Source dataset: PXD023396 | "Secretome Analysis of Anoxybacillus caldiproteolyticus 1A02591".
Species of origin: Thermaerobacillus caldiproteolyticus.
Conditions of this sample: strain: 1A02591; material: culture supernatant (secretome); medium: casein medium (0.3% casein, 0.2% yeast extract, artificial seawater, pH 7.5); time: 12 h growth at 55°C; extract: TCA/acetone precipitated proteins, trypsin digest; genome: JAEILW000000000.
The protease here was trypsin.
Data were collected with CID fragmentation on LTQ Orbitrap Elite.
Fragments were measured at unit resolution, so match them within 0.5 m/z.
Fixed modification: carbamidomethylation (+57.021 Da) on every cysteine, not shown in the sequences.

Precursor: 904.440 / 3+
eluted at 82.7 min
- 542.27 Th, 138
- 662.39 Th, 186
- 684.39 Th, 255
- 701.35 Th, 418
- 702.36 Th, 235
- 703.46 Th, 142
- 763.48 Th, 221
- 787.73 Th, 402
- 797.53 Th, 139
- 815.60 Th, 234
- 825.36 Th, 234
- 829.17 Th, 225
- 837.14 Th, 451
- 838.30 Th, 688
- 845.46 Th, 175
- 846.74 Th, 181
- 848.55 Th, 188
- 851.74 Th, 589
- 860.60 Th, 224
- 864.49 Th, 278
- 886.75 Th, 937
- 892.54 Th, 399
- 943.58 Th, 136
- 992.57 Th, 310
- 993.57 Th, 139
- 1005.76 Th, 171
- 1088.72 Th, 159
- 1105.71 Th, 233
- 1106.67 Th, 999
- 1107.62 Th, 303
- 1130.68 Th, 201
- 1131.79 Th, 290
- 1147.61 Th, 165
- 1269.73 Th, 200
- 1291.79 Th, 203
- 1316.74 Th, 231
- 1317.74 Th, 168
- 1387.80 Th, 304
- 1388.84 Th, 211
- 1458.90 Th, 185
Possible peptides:
- QLTVGNPAEQSTFM[Oxidation]GPVIDQSAYNK, 60%
Explained peaks:
b8-H2O: 763.48
y7: 825.36
b16++: 838.30
b9-H2O or y16-H2O++: 892.54
b19-H2O++ or y18-H2O++: 992.57
y20++: 1106.67